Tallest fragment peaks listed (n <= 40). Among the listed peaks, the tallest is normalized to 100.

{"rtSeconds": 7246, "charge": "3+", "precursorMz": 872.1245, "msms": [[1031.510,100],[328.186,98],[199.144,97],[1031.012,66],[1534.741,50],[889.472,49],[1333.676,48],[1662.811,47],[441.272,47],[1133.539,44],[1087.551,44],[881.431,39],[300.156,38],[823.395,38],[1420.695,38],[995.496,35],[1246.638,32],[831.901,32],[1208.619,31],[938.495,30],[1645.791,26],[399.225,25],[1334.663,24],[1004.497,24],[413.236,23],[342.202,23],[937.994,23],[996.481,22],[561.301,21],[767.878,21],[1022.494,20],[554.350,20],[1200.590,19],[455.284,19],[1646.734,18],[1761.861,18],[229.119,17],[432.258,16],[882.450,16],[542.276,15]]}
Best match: VVELLADIVQNSSLEDSQIEKER
Match probability: 0.99
Formula: C111H188N30O42
Calculated mass: 2613.3497 Da
Intensity explained: 90%
Backbone bonds with an ion: 17 of 22
Measured neutral mass: 2613.352 Da
Order not shown by the fragments: S17-I19, K21-R23
Fragment matches: y18 2+ isotope = 1031.510, b3 = 328.186, b2 = 199.144, y18 2+ = 1031.012, y13 = 1534.741, y7 = 889.472, y11 = 1333.676, y14 = 1662.811, b4 = 441.272, y9 = 1133.539, y19 2+ = 1087.551, y15 2+ = 881.431, int LAD = 300.156, y14-NH3 2+ = 823.395, y12 = 1420.695, y17 2+ = 995.496, y10 = 1246.638, y14 2+ = 831.901, y21 2+ = 1208.619, y16 2+ isotope = 938.495, y14-NH3 = 1645.791, int ADIV = 399.225, y8 = 1004.497, int VEL = 342.202, y16 2+ = 937.994, y4 = 561.301, y13 2+ = 767.878, y18-NH3 2+ = 1022.494, b5 = 554.350, int VELL = 455.284, y15 = 1761.861, int VE = 229.119, y3 = 432.258

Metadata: This one is from Mus musculus. Digest: trypsin. The instrument was Orbitrap Exploris 480, and the fragmentation method was HCD.